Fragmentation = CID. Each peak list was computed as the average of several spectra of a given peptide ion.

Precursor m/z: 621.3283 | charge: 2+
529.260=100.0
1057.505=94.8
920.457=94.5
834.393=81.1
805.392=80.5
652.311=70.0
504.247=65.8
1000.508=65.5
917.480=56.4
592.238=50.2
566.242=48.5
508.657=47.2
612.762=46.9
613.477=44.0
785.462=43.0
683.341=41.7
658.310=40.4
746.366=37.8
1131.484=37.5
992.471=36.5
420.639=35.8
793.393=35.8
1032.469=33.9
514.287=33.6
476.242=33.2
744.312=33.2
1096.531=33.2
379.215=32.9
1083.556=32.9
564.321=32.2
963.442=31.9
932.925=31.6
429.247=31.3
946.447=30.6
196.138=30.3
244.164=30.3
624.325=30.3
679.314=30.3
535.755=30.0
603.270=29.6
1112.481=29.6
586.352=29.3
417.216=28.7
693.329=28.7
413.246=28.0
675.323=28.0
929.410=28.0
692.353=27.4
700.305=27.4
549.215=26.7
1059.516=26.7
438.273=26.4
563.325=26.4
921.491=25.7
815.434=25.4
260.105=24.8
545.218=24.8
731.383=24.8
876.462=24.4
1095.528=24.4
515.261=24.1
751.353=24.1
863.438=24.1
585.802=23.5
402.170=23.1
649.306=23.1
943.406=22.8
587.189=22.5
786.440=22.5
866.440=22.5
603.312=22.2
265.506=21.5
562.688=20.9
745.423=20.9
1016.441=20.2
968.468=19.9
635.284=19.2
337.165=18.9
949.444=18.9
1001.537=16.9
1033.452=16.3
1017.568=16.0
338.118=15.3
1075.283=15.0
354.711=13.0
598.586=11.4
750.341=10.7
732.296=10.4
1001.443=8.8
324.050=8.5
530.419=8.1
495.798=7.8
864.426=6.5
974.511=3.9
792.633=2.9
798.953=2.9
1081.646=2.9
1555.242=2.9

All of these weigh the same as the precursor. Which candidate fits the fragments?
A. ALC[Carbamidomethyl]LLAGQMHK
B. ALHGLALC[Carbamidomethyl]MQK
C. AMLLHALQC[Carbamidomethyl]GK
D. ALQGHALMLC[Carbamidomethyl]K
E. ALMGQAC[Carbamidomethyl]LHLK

Final answer: B, ALHGLALC[Carbamidomethyl]MQK. How many b and y ions does each candidate match? 4 for A, 11 for B, 3 for C, 4 for D and 5 for E.

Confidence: firm
Identified fragments: 566.242: y4, 679.314: y5, 750.341: y6, 863.438: y7, 920.457: y8, 1057.505: y9, 529.260: y9 2+, 585.802: y10 2+, 379.215: b4, 563.325: b6, 1095.528: b10, 549.215: y4-NH3, 949.444: b9-H2O, 1096.531: b10 13C